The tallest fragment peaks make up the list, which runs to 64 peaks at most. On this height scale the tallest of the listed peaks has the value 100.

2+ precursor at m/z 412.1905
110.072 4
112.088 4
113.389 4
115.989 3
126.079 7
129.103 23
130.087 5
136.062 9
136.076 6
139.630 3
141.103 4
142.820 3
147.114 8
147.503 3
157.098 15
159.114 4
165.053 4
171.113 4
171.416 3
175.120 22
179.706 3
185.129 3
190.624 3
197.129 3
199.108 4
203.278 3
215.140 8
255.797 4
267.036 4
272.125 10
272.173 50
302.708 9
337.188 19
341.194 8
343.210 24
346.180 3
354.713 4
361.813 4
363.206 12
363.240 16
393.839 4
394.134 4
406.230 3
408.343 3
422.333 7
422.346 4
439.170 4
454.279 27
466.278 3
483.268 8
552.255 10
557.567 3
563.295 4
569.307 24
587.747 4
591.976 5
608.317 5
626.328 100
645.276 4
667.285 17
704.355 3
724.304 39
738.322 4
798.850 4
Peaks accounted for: {"175.120": "y1 +R", "272.173": "y2 +P", "439.170": "y3 +S[+79.9663]", "552.255": "y4 +L", "667.285": "y5 +D", "724.304": "y6 +G", "157.098": "b2 +VG", "272.125": "b3 +D", "341.194": "y3-H3PO4", "454.279": "y4-H3PO4", "569.307": "y5-H3PO4", "626.328": "y6-H3PO4", "129.103": "a2", "112.088": "immonium R-NH3"}
Candidates, best first:
- VGDLS[+79.9663]PR - 99%
Elemental formula: C31H55N10O14P
Mass error: +3.4 ppm
Share of listed intensity explained: 56%
Cleavages seen: 6 of 6
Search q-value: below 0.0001
From protein: SEC14-like protein 2 (SEC14L2, O76054)
Protein positions: 5-11
Organism: Homo sapiens
Observed mass: 822.366 Da

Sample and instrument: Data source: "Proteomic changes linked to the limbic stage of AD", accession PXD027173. Derived from Homo sapiens. Sample conditions: material: brain tissue, perirhinal cortex; clinical group: Alzheimer's disease (Braak stage III-IV); extract: Fe(III)-IMAC phosphopeptide enrichment. Enzyme used for proteolysis: trypsin. For these measurements the instrument was Q Exactive HF and fragmentation was done by HCD.